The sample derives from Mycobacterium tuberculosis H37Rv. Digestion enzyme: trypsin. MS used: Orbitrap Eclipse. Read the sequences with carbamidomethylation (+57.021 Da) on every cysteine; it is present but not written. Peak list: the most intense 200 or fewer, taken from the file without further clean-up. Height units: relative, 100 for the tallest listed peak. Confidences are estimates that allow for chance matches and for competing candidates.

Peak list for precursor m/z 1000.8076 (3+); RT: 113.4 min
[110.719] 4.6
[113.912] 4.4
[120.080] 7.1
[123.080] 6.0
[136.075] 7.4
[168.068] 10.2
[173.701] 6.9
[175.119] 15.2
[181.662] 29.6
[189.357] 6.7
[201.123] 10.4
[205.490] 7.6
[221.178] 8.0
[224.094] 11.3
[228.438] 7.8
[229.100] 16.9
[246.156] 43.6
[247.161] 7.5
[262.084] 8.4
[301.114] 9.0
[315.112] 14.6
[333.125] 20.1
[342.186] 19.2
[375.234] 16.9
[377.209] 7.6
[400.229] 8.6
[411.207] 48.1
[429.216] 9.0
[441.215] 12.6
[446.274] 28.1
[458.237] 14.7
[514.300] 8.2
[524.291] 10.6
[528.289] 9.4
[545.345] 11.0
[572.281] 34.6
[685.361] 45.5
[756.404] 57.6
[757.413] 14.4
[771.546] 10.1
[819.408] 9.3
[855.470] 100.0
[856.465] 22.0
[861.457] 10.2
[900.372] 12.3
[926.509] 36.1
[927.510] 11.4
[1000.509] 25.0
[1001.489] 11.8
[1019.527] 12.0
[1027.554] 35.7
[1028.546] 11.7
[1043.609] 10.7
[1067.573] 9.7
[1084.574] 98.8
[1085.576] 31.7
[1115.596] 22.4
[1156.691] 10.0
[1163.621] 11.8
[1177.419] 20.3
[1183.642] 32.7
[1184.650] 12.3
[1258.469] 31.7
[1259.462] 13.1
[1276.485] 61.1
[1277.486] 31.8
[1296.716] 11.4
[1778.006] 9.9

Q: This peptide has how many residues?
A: 28 residues in total.

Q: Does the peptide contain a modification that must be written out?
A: Negative.

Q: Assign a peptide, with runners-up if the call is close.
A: CTAYSDSYNDVPMLSLVGTAVAINPDAR 99%

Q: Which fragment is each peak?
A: 136.075 (immonium Y) | 175.119 (y1) | 201.123 (LS internal) | 229.100 (PM internal) | 246.156 (y2) | 247.161 (y2 M+1) | 262.084 (b2) | 315.112 (b3-H2O) | 333.125 (b3) | 342.186 (PML internal) | 429.216 (PMLS internal) | 441.215 (y4-NH3) | 458.237 (y4) | 572.281 (y5) | 685.361 (y6) | 756.404 (y7) | 757.413 (y7 M+1) | 855.470 (y8) | 926.509 (y9) | 927.510 (y9 M+1) | 1027.554 (y10) | 1084.574 (y11) | 1085.576 (y11 M+1) | 1177.419 (b10) | 1183.642 (y12) | 1184.650 (y12 M+1) | 1258.469 (b11-H2O) | 1259.462 (b11-H2O M+1) | 1276.485 (b11) | 1277.486 (b11 M+1) | 1296.716 (y13)